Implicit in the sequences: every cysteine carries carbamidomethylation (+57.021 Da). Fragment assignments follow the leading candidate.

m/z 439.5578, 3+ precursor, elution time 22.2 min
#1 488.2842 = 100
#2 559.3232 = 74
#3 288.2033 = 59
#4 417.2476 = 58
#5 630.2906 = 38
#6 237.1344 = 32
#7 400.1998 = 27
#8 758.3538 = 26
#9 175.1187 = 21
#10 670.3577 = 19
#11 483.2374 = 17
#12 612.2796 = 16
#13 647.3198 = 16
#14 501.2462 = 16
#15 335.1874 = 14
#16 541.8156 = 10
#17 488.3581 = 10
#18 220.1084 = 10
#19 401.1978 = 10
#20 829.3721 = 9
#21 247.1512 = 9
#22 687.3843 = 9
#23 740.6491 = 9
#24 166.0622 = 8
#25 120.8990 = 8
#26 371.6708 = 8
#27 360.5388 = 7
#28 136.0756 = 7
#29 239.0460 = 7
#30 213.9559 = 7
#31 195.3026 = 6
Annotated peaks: 175.1187 y(1) +R | 288.2033 y(2) +L | 417.2476 y(3) +Q[Deamidated] | 488.2842 y(4) +A | 559.3232 y(5) +A | 687.3843 y(6) +Q | 237.1344 b(2) +VH | 400.1998 b(3) +Y | 501.2462 b(4) +T | 630.2906 b(5) +E | 758.3538 b(6) +Q | 670.3577 y(6)-NH3 | 483.2374 b(4)-H2O | 612.2796 b(5)-H2O | 136.0756 imm. Y
Plausible peptides: {"VHYTEQAAQ[Deamidated]LR": "99%"}
Mods: deamidation on Q9
Theoretical neutral mass: 1315.6521 Da
Precursor mass error: -0.4 ppm
Explained intensity: 78%
From protein: General stress protein 16O (yocK, A0A0D8FU18)
Position in protein: 47-57
Precursor neutral mass: 1315.652 Da
Order taken from the database: V1-H2

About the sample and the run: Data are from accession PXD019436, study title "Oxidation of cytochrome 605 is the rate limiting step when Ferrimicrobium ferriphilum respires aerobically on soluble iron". Source species: Ferrimicrobium acidiphilum DSM 19497. Sample conditions: strain: DSM 19497; material: cells. Peptides were generated by digestion with trypsin. Peptides were fragmented with HCD and the spectra were recorded on Orbitrap Fusion.